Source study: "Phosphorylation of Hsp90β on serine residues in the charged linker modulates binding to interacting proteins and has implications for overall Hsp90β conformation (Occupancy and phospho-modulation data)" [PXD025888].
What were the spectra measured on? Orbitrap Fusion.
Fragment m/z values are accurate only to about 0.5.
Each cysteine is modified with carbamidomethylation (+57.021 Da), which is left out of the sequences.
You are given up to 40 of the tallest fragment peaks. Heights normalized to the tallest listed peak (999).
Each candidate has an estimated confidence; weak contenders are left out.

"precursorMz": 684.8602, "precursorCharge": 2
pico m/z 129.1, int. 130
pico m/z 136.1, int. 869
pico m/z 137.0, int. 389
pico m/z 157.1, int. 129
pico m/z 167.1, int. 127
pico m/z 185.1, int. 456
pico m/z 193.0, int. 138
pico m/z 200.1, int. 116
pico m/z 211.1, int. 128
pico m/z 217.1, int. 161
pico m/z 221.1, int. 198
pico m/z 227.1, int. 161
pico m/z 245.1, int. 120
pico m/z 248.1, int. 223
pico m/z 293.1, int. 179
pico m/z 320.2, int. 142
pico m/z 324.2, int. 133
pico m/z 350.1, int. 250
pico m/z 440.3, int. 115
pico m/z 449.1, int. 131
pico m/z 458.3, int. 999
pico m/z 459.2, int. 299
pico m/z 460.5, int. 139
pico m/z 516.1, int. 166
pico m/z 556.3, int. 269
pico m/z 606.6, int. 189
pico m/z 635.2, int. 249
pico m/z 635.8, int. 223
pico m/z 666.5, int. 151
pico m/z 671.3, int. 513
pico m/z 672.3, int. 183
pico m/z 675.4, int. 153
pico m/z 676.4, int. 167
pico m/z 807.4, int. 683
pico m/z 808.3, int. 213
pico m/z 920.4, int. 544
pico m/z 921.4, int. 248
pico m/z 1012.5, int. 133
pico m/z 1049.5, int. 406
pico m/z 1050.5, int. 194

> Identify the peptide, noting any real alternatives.
VGYELK[Label:13C(6)15N(2)]DEIER[Label:13C(6)15N(4)]
Confidence: very high, 99%

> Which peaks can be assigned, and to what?
imm Y 136.1
y6 807.4
y7 920.4
y5 671.3
y1 185.1
y8 1049.5
y4 556.3
y10 2+ 635.2
y7 isotope 921.4
y6 isotope 808.3
y8 isotope 1050.5
y5 isotope 672.3
b3 320.2
b4 449.1
a2 129.1
b2 157.1
y1-H2O 167.1

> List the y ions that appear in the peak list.
y1, y4, y5, y6, y7, y8 and y10.

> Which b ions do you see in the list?
b2, b3 and b4.

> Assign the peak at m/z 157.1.
m/z 157.1 represents b2, namely the first 2 residues (VG), charge 1+.